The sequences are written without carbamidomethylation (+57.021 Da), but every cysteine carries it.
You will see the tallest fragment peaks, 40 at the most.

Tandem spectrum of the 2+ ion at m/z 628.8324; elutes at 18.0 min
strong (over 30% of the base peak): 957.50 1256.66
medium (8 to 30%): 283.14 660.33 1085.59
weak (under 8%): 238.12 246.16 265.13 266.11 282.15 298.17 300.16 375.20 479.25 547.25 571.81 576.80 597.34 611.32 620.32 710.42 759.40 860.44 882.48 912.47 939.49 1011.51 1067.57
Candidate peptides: {"NGKPTVLGDEAR": "99%"}
PTMs: none
Formula: C52H89N17O19
Calculated mass: 1255.6521 Da
Error: -1.4 ppm
Bond coverage: 9 of 11
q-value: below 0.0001
Organism: Caulobacter vibrioides
Stretches of unproven order: G8-D9, A11-R12
Peak labels: 246.16 -> y2, 282.15 -> b3-H2O, 283.14 -> b3-NH3, 298.17 -> int(PTV), 300.16 -> b3, 375.20 -> y3, 479.25 -> y9++, 547.25 -> y5, 571.81 -> y11++, 597.34 -> b6, 620.32 -> prec-NH3++, 660.33 -> y6, 710.42 -> b7, 759.40 -> y7, 860.44 -> y8, 882.48 -> b9, 939.49 -> y9-H2O, 957.50 -> y9, 1011.51 -> b10, 1067.57 -> y10-H2O, 1085.59 -> y10, 1256.66 -> prec

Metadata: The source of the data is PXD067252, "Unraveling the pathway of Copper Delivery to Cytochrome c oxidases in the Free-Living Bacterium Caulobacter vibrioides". Biological source: Caulobacter vibrioides NA1000. Sample details: strain: NA1000; material: whole cells. Enzyme used for proteolysis: trypsin. The mass spectrometer used for acquisition was timsTOF Pro.